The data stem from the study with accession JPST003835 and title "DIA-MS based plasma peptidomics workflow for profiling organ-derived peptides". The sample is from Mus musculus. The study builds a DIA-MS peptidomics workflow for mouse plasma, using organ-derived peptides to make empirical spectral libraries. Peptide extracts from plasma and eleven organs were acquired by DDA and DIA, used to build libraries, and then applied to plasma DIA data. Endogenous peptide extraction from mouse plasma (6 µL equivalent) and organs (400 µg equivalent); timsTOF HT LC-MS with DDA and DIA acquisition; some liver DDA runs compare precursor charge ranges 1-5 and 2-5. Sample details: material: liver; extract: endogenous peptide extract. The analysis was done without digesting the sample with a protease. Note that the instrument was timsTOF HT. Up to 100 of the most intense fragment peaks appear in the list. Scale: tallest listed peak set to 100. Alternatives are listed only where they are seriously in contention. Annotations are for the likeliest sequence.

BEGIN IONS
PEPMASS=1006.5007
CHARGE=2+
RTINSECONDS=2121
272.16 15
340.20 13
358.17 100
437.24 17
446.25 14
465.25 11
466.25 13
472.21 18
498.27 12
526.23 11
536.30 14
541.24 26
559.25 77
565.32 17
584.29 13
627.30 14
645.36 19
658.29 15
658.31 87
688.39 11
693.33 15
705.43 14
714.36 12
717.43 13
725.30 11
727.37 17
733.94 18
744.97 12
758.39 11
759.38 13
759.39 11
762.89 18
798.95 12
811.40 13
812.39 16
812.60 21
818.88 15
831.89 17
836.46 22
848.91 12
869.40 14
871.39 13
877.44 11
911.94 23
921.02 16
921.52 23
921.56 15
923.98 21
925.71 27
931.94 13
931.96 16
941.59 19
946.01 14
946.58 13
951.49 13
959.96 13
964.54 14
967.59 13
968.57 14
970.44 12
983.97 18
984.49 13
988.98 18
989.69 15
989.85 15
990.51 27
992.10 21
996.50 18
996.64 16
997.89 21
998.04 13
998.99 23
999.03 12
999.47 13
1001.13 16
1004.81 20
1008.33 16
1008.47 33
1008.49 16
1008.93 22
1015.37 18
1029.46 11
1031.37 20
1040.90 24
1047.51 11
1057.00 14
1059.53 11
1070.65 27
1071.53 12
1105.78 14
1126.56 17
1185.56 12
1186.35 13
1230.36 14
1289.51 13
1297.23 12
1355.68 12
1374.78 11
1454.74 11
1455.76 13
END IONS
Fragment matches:
y3 +PQN	358.17
y4 +N	472.21
y5 +S	559.25
y6 +V	658.31
b6	645.36
y5-H2O	541.24
Peptide: ALLSPYSYSTTAVVSNPQN [0.90]
Modifications: none
Calculated mass: 2010.9898 Da
Intensity explained: 18%
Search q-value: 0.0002
Organism: Mus musculus
Observed mass: 2010.987 Da
Stretches of unproven order: A1-Y6, S7-V13, P17-N19